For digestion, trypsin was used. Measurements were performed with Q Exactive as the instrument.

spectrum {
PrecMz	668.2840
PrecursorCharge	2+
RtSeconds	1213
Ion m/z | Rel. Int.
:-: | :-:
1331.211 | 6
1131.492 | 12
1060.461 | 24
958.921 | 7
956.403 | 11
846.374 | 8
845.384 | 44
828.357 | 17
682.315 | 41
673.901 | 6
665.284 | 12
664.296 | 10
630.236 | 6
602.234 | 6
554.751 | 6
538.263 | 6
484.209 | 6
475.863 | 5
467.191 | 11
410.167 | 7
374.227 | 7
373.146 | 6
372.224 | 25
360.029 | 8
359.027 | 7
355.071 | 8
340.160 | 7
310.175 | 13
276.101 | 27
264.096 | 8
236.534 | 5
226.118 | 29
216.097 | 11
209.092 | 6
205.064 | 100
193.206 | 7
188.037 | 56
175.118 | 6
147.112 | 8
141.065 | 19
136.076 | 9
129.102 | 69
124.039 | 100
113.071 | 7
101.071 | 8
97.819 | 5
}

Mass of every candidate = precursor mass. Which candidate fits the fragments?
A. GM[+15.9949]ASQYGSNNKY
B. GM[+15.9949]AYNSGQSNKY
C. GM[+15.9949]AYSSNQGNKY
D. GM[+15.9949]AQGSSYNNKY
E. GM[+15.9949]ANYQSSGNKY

Answer: A
b and y ion matches: 8 for A, 5 for B, 5 for C, 6 for D and 5 for E.

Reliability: high
Marked peaks: 310.175 y2, 538.263 y4, 682.315 y6, 845.384 y7, 1060.461 y9, 1131.492 y10, 205.064 b2, 276.101 b3, 664.296 y6-H2O, 665.284 y6-NH3, 828.357 y7-NH3, 956.403 y8-NH3, 141.065 b2-CH4SO, 216.097 int. SQ, 373.146 int. GSNN, 101.071 Q immonium, 136.076 Y immonium